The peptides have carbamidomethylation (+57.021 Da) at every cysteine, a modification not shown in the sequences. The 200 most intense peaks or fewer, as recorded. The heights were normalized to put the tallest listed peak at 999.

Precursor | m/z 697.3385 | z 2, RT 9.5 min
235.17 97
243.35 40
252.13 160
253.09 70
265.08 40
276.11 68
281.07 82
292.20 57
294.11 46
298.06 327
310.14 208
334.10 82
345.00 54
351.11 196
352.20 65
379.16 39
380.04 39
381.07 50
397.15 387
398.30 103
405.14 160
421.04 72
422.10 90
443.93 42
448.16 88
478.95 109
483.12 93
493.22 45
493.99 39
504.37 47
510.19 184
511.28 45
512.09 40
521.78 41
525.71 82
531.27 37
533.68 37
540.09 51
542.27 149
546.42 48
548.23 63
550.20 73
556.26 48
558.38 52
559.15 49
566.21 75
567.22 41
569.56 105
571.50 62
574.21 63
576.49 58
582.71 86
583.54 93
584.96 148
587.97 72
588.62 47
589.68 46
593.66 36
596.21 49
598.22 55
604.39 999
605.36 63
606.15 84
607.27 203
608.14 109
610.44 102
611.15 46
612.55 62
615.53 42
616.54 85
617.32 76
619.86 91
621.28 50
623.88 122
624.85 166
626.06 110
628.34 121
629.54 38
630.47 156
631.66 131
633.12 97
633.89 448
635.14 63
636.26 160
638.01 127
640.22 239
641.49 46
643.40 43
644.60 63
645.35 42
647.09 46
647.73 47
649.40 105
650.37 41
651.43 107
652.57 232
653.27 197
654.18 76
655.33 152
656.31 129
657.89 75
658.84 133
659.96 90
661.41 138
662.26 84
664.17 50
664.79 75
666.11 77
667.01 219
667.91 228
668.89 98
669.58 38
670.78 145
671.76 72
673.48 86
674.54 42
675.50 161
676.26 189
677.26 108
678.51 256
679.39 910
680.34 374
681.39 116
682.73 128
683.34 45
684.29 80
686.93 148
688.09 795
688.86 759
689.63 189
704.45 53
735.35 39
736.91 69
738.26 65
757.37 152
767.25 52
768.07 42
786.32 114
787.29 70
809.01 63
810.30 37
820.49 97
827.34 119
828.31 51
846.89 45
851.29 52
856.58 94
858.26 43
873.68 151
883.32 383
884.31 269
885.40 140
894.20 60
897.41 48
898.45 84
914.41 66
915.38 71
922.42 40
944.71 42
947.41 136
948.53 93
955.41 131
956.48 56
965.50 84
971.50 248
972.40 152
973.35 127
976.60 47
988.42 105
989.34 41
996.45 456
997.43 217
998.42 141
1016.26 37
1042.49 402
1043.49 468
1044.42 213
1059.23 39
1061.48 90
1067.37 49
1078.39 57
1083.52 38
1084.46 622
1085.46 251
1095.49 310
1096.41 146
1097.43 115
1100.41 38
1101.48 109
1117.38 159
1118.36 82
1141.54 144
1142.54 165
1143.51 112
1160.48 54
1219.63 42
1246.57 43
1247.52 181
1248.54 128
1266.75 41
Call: NHVAGQ(deam)MLHGGGSK [probable, 85%]
PTMs: deamidation on Q6
Species: Mus musculus
Measured neutral mass: 1392.662 Da
Order taken from the database: N1-H2, H9-G12
Peak assignments: b2-NH3 = 235.17; b2 = 252.13; b3-NH3 = 334.10; b3 = 351.11; b3 13C = 352.20; y5 or b4-NH3 = 405.14; b4 = 422.10; y6 = 542.27; y7 = 655.33; precursor-H2O++ = 688.09; y8 = 786.32; y8 13C = 787.29; y9-H2O = 897.41; y9 = 915.38; b9-H2O = 971.50; y11 = 1043.49; y11 13C = 1044.42; y12 or b12-H2O = 1142.54; b12 = 1160.48; b13 = 1247.52; b13 13C = 1248.54

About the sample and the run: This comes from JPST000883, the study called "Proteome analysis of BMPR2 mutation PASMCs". Organism(s): Mus musculus. The sample: material: pulmonary artery smooth muscle cells; genotype: BMPR2 mutant, PERK conditional knockout; treatment: hypoxia. The proteins had been digested by trypsin. MS instrument: Orbitrap Fusion ETD. Fragment masses are of low resolution, good to about 0.5 m/z.